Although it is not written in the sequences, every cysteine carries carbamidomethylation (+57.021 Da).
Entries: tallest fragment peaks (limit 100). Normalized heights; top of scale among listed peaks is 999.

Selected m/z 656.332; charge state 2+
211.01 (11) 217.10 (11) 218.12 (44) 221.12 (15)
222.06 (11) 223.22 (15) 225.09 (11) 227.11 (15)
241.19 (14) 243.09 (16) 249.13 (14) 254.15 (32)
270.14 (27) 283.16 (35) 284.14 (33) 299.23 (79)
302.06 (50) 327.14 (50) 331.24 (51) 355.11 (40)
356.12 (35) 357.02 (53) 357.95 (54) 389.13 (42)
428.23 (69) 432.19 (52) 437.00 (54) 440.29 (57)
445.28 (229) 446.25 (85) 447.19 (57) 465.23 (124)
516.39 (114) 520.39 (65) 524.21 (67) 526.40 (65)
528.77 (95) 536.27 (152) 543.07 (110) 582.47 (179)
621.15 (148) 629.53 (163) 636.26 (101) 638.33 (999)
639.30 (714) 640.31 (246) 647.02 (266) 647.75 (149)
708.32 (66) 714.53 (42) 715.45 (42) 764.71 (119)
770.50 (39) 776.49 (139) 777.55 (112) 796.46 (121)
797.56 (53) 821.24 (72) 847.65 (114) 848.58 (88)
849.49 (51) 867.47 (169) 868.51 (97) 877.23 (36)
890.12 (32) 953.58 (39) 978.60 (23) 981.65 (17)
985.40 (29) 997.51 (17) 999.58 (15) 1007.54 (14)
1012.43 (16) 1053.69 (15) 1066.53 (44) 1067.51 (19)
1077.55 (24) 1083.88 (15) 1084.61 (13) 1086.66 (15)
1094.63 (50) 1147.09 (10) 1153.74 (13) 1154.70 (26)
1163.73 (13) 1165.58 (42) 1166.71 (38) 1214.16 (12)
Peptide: (+27.99)-ESGYAFIANLAK
Conf.: 0.85
Next best: none of these (0.15)
Explained intensity: 28% | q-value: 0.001 | Precursor neutral mass: 1310.649 Da
Assigned peaks: 218.12 -> y(2); 331.24 -> y(3); 445.28 -> y(4); 516.39 -> y(5); 629.53 -> y(6); 776.49 -> y(7); 847.65 -> y(8); 1154.70 -> y(11); 302.06 -> b(3); 465.23 -> b(4); 536.27 -> b(5); 796.46 -> b(7); 867.47 -> b(8); 1094.63 -> b(10); 1165.58 -> b(11); 428.23 -> y(4)-NH3; 1077.55 -> b(10)-NH3; 953.58 -> a(9); 446.25 -> y(4) M+1; 797.56 -> b(7) M+1; 868.51 -> b(8) M+1; 1166.71 -> b(11) M+1

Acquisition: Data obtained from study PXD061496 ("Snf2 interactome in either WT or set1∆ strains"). Sample species: Saccharomyces cerevisiae. Recorded for this sample: material: Snf2-GFP affinity purification; extract: GFP nanobody pull-down, in-gel trypsin digest. The proteins had been digested by trypsin. Note that the instrument was Orbitrap Fusion. Fragment tolerance: 0.5 m/z.